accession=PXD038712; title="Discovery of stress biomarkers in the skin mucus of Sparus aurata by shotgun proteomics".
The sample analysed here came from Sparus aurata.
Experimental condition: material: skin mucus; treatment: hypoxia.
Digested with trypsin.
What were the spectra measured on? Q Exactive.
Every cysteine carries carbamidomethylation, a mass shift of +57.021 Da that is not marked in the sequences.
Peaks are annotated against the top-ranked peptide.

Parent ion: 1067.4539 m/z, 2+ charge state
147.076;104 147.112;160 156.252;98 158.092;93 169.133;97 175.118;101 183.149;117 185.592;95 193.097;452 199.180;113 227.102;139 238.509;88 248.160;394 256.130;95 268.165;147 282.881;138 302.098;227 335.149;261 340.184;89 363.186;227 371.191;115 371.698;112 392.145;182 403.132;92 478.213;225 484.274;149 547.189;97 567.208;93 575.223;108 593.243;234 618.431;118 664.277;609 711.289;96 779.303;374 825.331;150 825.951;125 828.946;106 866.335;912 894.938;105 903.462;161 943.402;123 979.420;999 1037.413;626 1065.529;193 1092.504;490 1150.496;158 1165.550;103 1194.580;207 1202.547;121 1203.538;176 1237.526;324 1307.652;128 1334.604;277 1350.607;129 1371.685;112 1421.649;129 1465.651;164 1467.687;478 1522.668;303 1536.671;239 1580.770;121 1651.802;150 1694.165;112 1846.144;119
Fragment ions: 147.112 y1 +K; 248.160 y2 +T; 363.186 y3 +D; 478.213 y4 +D; 593.243 y5 +D; 664.277 y6 +A; 779.303 y7 +D; 866.335 y8 +S; 979.420 y9 +L; 1092.504 y10 +I; 1334.604 y12 +NQ; 1465.651 y13 +M; 1522.668 y14 +G; 1202.547 y11-18; 1203.538 y11-17; 193.097 a2; 302.098 int DEG; 392.145 int FDE
Best match: GYFDEGMNQILSDADDDTK
ID confidence: 99%
Modified residues: none; Chemical formula: C89H132N22O37S; Calculated monoisotopic mass: 2132.8844 Da; Precursor error: +4.1 ppm; Explained intensity: 49%; Backbone bonds with an ion: 13 of 18; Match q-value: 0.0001; Protein match: Epiplakin 1 (EPPK1, A0A671YTV5); Species: Sparus aurata; Neutral mass: 2132.893 Da; Order not fixed by the main ion series: G1-E5, N8-Q9